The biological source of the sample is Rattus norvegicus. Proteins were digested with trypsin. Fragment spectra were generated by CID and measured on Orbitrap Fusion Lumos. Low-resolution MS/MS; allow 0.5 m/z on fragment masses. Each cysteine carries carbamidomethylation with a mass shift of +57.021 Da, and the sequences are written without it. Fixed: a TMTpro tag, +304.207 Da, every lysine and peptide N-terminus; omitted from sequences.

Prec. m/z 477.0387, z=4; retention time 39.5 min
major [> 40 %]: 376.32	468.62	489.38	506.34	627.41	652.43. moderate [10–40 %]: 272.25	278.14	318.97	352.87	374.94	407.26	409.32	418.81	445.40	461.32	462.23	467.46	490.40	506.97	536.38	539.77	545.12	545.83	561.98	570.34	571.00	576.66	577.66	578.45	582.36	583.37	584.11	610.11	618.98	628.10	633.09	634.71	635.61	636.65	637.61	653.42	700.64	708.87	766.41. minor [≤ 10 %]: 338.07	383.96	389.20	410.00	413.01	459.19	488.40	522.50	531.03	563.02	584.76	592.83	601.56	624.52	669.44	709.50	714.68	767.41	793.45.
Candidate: ALYNQGHIKPR
Confidence: 0.99
Modified residues: only the fixed ones
Chemical formula: C74[13C]14H143N21[15N]4O21
Matched intensity: 42%
Cleavages seen: 8 of 10
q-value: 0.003
Protein: Synaptic vesicle membrane protein VAT-1 homolog (Vat1, Q3MIE4)
Termini: one end was not made by the enzyme
Residues the ladder does not order: G6-H7, P10-R11
Fragment annotation: 272.25 = y2 | 376.32 = b1 | 409.32 = y4 2+ | 461.32 = a2 | 489.38 = b2 | 490.40 = b2 M+1 | 506.34 = y6 2+ | 545.12 = b7 2+ | 570.34 = y7 2+ | 601.56 = b8 2+ | 624.52 = a3 | 627.41 = y8 2+ | 652.43 = b3 | 653.42 = b3 M+1 | 708.87 = y9 2+ | 766.41 = b4 | 767.41 = b4 M+1